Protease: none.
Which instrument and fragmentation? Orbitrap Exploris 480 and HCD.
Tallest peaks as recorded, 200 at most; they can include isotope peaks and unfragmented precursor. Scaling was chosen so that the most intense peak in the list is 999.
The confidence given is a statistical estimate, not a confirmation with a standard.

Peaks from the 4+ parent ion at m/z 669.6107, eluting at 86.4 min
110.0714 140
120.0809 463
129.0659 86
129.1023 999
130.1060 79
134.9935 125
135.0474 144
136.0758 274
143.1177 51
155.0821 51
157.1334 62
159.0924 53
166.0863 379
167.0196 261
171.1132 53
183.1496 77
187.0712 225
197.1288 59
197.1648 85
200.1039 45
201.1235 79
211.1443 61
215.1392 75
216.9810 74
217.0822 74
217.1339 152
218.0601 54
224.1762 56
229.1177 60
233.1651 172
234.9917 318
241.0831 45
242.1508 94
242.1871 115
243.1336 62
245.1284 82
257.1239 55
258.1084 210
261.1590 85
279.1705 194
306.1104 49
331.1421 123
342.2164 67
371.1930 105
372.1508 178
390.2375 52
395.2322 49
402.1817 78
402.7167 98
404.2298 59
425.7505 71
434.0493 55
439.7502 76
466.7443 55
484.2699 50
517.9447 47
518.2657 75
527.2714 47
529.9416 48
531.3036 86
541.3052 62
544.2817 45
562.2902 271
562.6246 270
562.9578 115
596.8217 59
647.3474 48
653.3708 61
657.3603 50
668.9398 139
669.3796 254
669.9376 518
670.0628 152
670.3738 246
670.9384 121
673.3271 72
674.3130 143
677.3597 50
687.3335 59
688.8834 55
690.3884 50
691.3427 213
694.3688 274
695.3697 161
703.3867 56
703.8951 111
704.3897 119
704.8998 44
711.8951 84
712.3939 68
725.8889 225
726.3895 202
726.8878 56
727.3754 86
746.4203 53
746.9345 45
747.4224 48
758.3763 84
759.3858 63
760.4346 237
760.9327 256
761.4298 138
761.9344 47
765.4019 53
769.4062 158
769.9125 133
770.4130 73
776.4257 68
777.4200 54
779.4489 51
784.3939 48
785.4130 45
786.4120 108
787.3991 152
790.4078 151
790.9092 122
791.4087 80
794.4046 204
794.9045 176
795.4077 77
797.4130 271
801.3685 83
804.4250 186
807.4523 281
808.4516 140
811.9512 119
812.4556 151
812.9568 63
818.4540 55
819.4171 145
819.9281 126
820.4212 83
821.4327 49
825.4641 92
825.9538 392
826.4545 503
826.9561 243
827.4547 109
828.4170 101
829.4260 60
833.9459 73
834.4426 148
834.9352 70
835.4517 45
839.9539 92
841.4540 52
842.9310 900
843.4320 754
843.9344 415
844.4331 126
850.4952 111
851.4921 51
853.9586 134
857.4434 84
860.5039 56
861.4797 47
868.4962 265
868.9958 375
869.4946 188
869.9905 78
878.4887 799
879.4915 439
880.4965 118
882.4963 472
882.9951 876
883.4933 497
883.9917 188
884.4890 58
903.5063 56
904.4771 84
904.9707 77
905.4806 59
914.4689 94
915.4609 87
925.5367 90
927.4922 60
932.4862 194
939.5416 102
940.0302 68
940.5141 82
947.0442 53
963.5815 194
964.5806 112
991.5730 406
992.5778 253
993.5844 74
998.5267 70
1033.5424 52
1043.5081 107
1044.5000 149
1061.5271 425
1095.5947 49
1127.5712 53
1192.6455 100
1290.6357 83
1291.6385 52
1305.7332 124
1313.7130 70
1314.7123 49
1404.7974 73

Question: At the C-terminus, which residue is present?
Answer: S, serine.

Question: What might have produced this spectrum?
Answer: NRLFYLALPPTVYEAVTKNIHES (confidence 99%)

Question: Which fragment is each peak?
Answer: immonium H at 110.0714, immonium F at 120.0809, immonium Y at 136.0758, y2-H2O at 217.0822, y3 at 372.1508, int PPTV at 395.2322, b6^2 at 404.2298, b7^2 at 439.7502, y14^3 at 529.9416, b4 at 531.3036, y15^3 at 562.2902, y15^3 isotope at 562.6246, y15^3 2nd isotope at 562.9578, int PPTVYE at 687.3335, b5 at 694.3688, b5 isotope at 695.3697, y6 at 727.3754, y14^2 at 794.4046, y14^2 isotope at 794.9045, y14^2 2nd isotope at 795.4077, b6 at 807.4523, b6 isotope at 808.4516, y7 at 828.4170, y7 isotope at 829.4260, y15^2 at 842.9310, y15^2 isotope at 843.4320, y15^2 2nd isotope at 843.9344, y15^2 3rd isotope at 844.4331, a7 at 850.4952, a7 isotope at 851.4921, b7 at 878.4887, b7 isotope at 879.4915, b7 2nd isotope at 880.4965, y8 at 927.4922, a8 at 963.5815, a8 isotope at 964.5806, b8 at 991.5730, b8 isotope at 992.5778, b8 2nd isotope at 993.5844, y9 at 998.5267, y10 at 1127.5712, y11 at 1290.6357, y11 isotope at 1291.6385

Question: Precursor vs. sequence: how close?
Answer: +0.7 ppm, based on a calculated m/z of 669.6102.